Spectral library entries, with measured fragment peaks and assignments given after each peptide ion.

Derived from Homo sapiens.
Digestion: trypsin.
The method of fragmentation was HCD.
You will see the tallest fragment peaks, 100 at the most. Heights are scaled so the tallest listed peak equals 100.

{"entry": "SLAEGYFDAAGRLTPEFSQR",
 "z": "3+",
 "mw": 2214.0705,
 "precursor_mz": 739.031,
 "peakList": [[101.071, 5, "Q immonium"], [102.056, 6, "E immonium"], [110.072, 7], [120.081, 39, "F immonium"], [129.103, 9], [136.076, 11, "Y immonium"], [137.117, 11], [143.118, 5], [157.134, 5, "int LA-CO"], [171.114, 7], [173.093, 9, "int AE-CO"], [173.129, 100, "a(2)+"], [175.119, 18, "y(1)+"], [183.113, 5, "b(2)-H2O+"], [183.149, 5], [185.128, 12, "int LA"], [185.165, 20], [187.144, 5, "int LT-CO"], [197.129, 6, "int LT-H2O"], [199.181, 5], [200.139, 5], [201.088, 17, "int AE"], [201.124, 80, "b(2)+"], [205.097, 9], [212.103, 4], [213.160, 16], [215.140, 7, "int LT"], [227.175, 7], [228.133, 5], [229.117, 5], [240.134, 6], [242.150, 5], [254.151, 6, "b(3)-H2O+"], [258.108, 8, "int AEG"], [258.147, 4], [267.133, 5], [272.160, 23, "b(3)+"], [334.139, 8, "int FDA"], [424.257, 5], [442.193, 5], [537.282, 9, "y(4)+"], [538.272, 6], [543.329, 6], [553.335, 14], [559.325, 5], [596.327, 5], [631.336, 6, "y(11)++"], [640.337, 4], [641.363, 5], [666.855, 34, "y(12)++"], [683.351, 6], [687.378, 5], [688.376, 5], [710.398, 4], [712.381, 5], [724.368, 20, "y(13)++"], [730.392, 6], [753.417, 9], [753.906, 5], [763.373, 21, "y(6)+"], [780.405, 5], [794.388, 5], [797.901, 34, "y(14)++"], [801.447, 8], [802.463, 5], [802.942, 6], [803.447, 7], [822.410, 4], [836.429, 6], [861.484, 6], [862.465, 4], [864.417, 6, "y(7)+"], [865.407, 5], [867.464, 5], [879.434, 22, "y(15)++"], [886.953, 5], [888.478, 4], [895.985, 7], [896.480, 8], [906.460, 5], [907.946, 79, "y(16)++"], [913.483, 5], [914.526, 9], [915.541, 4], [925.496, 4], [960.494, 5], [963.456, 9, "y(17)-H2O++"], [972.466, 47, "y(17)++"], [977.502, 14, "y(8)+"], [990.497, 8], [991.521, 7], [999.452, 5], [1007.986, 96, "y(18)++"], [1018.573, 7], [1090.603, 5], [1114.655, 7], [1121.566, 6], [1194.642, 5], [1204.661, 11], [1288.620, 8]]}
Reliability: 99%

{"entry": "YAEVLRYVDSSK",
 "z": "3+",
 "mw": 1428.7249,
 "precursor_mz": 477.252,
 "peakList": [[101.072, 3], [102.056, 8, "E immonium"], [103.054, 1], [110.072, 8], [118.999, 2], [119.050, 9], [119.082, 2], [120.081, 34], [126.055, 2], [129.066, 4], [129.103, 22, "y(1)-H2O+"], [130.050, 2], [130.087, 17, "y(1)-NH3+"], [136.076, 100, "Y immonium"], [144.081, 5], [147.045, 3], [147.077, 6, "int SS-CO"], [147.113, 21, "y(1)+"], [154.050, 2], [155.081, 1], [157.061, 2, "int SS-H2O"], [162.091, 2], [171.077, 3], [173.092, 3, "int AE-CO"], [175.072, 5, "int SS"], [183.113, 2], [189.087, 5], [190.086, 1], [192.103, 2], [195.075, 1], [199.072, 5], [199.108, 2], [201.087, 4, "int AE"], [201.124, 4, "int EV-CO"], [207.113, 28, "a(2)+"], [216.135, 3, "y(2)-H2O+"], [217.082, 4], [221.129, 2], [223.156, 2], [229.119, 1, "int EV"], [230.114, 3], [233.165, 4], [234.146, 7, "y(2)+"], [235.108, 8, "b(2)+"], [235.145, 2], [244.166, 1], [247.108, 2], [249.123, 2], [251.151, 3], [253.166, 1], [260.197, 5], [268.131, 1], [283.145, 1], [286.104, 4], [300.156, 1, "int AEV"], [303.169, 1, "y(3)-H2O+"], [304.113, 1], [321.177, 16, "y(3)+"], [324.202, 1], [328.114, 1], [364.151, 2, "b(3)+"], [373.136, 2], [373.283, 1], [375.671, 1], [376.174, 1], [418.246, 1], [425.253, 1], [436.203, 3, "y(4)+"], [484.169, 1], [484.265, 3, "y(8)++"], [502.180, 2], [506.784, 3], [510.342, 3], [533.799, 5, "y(9)++"], [561.809, 1], [562.305, 3], [569.341, 1], [585.263, 2], [589.317, 4, "y(10)-H2O++"], [598.320, 16, "y(10)++"], [602.283, 3], [624.835, 2, "y(11)-H2O++"], [633.839, 17, "y(11)++"], [647.393, 1], [673.326, 2], [698.339, 2, "y(6)+"], [732.419, 1], [746.419, 2], [748.446, 2], [751.318, 2], [753.371, 1], [831.476, 1], [849.498, 2], [875.463, 6], [946.499, 6], [962.504, 1], [1012.558, 2], [1033.523, 1], [1049.529, 1], [1120.565, 1]]}
Reliability: 99%